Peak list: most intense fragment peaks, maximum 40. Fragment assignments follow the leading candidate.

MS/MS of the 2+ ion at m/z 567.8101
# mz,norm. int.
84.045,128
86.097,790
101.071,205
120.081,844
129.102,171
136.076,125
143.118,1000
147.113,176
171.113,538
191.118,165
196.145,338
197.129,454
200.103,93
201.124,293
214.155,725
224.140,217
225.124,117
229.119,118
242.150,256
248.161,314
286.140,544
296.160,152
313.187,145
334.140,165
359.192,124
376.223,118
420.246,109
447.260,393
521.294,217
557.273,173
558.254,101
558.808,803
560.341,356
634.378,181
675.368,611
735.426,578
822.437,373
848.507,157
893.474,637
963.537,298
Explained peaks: y(1) +K 147.113, y(2) +T 248.161, y(3) +Q 376.223, y(4) +A 447.260, y(5) +I 560.341, y(6) +D 675.368, y(7) +F 822.437, y(8) +A 893.474, b(2) +QL 242.150, b(3) +A 313.187, y(1)-18 129.102, y(3)-17 359.192, b(2)-18 224.140, b(2)-17 225.124, b(3)-17 296.160, b(5)-18 557.273, b(5)-17 558.254, a(1) 101.071, a(2) 214.155, precursor-18(2+) 558.808, internal AQ 200.103, internal DI-28 201.124, internal DI 229.119, internal AFD 334.140, immonium Q-17 84.045, immonium L/I 86.097, immonium F 120.081
Proposed sequence: QLAFDIAQTK (confidence 99%)
Elemental formula: C51H83N13O16
Explained intensity: 65%
Backbone bonds with an ion: 8 of 9
Protein match: Bifunctional chorismate mutase/prephenate dehydratase (pheA, A0A6L9JQ60)
Residues: 29-38
Species: Photorhabdus laumondii
Observed mass: 1133.606 Da
Likely co-fragmented peptide: GLDITITTTAK, 2+, precursor 567.32. Ions: b(2) 171.113, b(3) 286.140, y(4) 420.246, y(5) 521.294, y(6) 634.378, y(7) 735.426, y(8) 848.507, y(9) 963.537

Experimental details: This sample is of Photorhabdus laumondii origin. Enzymatic digestion was performed using trypsin. Measured on Q Exactive.